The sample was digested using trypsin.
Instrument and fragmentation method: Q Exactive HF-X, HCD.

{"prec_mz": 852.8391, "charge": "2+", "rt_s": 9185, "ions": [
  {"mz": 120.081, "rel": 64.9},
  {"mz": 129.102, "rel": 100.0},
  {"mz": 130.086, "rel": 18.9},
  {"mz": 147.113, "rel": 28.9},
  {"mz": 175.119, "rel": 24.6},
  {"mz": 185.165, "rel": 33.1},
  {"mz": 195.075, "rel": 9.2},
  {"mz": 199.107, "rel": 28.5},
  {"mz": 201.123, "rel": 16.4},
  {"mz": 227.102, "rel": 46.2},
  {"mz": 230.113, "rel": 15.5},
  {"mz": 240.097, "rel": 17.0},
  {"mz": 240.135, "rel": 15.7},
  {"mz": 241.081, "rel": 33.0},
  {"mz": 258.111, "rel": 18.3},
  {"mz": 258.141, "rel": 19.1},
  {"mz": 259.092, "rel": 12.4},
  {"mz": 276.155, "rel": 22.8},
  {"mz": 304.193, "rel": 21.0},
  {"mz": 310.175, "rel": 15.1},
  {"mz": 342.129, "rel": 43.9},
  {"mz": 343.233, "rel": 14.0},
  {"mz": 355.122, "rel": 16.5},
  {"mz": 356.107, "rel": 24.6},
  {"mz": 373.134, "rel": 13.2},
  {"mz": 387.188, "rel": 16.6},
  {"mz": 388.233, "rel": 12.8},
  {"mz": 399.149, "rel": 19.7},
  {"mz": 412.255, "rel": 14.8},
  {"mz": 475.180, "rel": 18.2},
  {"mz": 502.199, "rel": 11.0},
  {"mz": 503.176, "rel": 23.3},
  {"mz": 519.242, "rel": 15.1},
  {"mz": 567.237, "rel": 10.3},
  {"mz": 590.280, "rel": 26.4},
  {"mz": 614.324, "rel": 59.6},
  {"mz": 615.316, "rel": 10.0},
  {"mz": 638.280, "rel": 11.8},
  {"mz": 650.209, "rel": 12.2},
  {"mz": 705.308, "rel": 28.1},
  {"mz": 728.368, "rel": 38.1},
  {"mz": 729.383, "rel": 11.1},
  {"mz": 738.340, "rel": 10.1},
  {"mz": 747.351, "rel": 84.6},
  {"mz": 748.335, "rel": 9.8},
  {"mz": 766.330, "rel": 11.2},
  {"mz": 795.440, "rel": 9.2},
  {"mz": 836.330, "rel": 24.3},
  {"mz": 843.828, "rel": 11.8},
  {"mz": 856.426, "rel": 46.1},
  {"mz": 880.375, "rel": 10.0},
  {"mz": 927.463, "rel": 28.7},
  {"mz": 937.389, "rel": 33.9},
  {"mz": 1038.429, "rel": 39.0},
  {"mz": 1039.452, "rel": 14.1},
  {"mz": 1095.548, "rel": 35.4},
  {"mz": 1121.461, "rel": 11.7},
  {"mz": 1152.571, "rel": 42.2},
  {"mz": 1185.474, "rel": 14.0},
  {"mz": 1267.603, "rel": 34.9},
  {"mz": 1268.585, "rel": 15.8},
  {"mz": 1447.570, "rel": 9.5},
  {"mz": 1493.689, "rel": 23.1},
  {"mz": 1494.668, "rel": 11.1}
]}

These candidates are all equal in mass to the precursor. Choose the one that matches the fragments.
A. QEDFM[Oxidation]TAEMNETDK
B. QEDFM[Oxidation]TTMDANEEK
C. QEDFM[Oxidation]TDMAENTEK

Chosen: B (QEDFM[Oxidation]TTMDANEEK).

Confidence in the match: confident, 99%
Annotation: 129.10 is y1-H2O+; 120.08 is Imm-F; 1038.43 is y9+; 937.39 is y8+; 241.08 is b2-NH3+; 147.11 is y1+; 705.31 is y6+; 590.28 is y5+; 356.11 is b3-NH3+; 836.33 is y7+; 503.18 is b4-NH3+; 276.16 is y2+; 258.14 is y2-H2O+; 130.09 is y1-NH3+; 258.11 is b2+; 240.10 is b2-H2O+; 387.19 is y3-H2O+; 355.12 is b3-H2O+; 230.11 is a2+; 519.24 is y4+; 1185.47 is y10+; 373.13 is b3+; 650.21 is b5-NH3+; 843.83 is p-H2O++; 502.20 is b4-H2O+; 1447.57 is y12+
Likely interfering peptide: VIPEDGPAAQNPENVR, charge 2, m/z 853.44; its peaks: 175.12 is y1+; 614.32 is y5+; 728.37 is y6+; 856.43 is y7+; 927.46 is y8+; 1095.55 is y10+; 1152.57 is y11+; 1267.60 is y12+; 1493.69 is y14+